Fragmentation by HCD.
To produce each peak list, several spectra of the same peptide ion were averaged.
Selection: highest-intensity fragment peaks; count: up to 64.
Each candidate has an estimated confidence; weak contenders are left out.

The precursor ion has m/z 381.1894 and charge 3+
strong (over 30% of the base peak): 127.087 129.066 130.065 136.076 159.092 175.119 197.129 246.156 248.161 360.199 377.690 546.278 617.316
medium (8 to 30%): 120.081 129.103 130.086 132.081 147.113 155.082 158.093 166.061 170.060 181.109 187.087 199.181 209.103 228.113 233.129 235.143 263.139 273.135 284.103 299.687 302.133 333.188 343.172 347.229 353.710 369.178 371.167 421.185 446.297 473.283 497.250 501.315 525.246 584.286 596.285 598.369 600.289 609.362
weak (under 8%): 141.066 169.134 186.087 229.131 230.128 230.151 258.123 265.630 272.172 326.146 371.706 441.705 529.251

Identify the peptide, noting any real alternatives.
E[-18.0106]IYHAWNAR
Match confidence: 0.99
Close rivals: none

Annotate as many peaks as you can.
y(1)	175.119
y(2)	246.156
y(3)	360.199
y(4)	546.278
y(5)	617.316
y(6)^2	377.690
b(4)	525.246
b(5)	596.285
y(1)-NH3	158.093
y(2)-NH3	229.131
y(3)-NH3	343.172
y(4)-NH3	529.251
y(5)-NH3	600.289
y(6)-NH3^2	369.178
a(2)	197.129
a(4)	497.250
internal HA-CO	181.109
internal NA	186.087
internal HA	209.103
internal AW-CO	230.128
internal AW	258.123
imm(Y)	136.076
imm(W)	159.092

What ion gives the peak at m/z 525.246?
Identity of m/z 525.246: b(4) - the first 4 residues (EIYH), charge 1+.

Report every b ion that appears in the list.
b4 and b5.

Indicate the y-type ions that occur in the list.
y1, y2, y3, y4, y5 and y6.